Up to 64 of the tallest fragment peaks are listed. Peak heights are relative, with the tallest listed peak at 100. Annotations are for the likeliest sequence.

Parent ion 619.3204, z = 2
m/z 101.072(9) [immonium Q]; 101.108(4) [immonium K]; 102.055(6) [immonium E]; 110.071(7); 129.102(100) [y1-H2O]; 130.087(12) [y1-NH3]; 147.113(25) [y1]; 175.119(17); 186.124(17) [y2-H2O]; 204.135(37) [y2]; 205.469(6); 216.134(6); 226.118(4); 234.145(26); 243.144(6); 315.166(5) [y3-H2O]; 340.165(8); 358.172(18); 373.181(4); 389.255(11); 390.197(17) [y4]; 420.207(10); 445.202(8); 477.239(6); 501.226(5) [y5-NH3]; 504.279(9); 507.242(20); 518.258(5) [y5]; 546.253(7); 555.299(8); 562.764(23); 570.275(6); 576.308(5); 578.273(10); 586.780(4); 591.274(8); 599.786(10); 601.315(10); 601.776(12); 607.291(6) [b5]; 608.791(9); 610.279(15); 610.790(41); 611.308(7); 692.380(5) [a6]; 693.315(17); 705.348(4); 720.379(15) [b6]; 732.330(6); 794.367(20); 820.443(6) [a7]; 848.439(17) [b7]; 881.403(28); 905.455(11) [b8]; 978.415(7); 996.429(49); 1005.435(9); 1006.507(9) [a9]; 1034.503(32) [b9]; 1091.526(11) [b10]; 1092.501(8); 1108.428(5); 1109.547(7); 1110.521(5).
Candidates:
  RPD[-18.0106]QQLQGEGK | 80%

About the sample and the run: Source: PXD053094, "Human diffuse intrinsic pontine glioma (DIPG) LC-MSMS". The specimen is from Homo sapiens. Experimental condition: material: anti-Flag immunoprecipitate from whole-cell lysate; extract: Flag affinity pull-down, SDS-PAGE gel bands. Enzymatic digestion was performed using trypsin. Data were collected with HCD fragmentation on Q Exactive HF.